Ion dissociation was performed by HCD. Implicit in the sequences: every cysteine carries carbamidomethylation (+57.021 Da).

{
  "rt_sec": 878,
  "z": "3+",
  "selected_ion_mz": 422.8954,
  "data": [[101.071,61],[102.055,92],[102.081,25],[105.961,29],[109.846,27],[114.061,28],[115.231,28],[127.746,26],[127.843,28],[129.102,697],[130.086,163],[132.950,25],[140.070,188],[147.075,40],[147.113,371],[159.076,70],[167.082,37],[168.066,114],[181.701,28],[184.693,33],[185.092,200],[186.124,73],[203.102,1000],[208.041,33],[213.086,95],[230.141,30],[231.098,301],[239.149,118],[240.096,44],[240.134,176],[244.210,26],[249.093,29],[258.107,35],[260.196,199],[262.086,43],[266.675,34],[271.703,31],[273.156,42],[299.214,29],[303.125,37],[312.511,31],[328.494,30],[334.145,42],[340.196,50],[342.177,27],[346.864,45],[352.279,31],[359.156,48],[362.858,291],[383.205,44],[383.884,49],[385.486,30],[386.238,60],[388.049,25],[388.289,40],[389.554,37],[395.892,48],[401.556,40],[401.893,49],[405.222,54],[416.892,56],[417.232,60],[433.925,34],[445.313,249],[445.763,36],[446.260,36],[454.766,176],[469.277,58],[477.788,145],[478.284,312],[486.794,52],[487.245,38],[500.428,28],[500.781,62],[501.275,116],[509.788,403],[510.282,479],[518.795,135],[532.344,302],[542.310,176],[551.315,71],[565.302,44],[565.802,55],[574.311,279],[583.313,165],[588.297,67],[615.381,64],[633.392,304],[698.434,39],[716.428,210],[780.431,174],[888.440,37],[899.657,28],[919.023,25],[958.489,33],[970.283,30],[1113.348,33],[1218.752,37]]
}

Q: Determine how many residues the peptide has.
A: Length: 11 residues.

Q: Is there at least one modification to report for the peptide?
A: Yes, as follows: oxidation on M5.

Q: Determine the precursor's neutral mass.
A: Applying (m/z − 1.00728) × 3 yields 1265.664 Da.

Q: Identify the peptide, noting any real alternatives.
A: TEQKM[+15.9949]TSGKIK (confidence 0.99)

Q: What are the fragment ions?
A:
imm Q	101.071
imm E	102.055
y1-H2O	129.102
y1-NH3	130.086
y1	147.113
internal-GK	186.124
a2	203.102
b2-H2O	213.086
b2	231.098
internal-EQ-H2O	240.096
internal-EQ	258.107
y2	260.196
y5++	266.675
internal-SGK	273.156
b3	359.156
internal-SGKI	386.238
y3	388.289
parent-H2O+++	416.892
y4	445.313
y8-H2O++	445.763
y8++	454.766
y9-CH4SO++	486.794
b4	487.245
y9-H2O++	509.788
y9-NH3++	510.282
y9++	518.795
y5	532.344
y10-CH4SO++	551.315
y10-H2O++	574.311
y10++	583.313
y6-H2O	615.381
y6	633.392
y7-CH4SO	716.428
y7	780.431

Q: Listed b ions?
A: b2, b3 and b4.

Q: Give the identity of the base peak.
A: The identity of the m/z 203.102 peak is a2: the first 2 residues (TE), charge 1+, minus CO.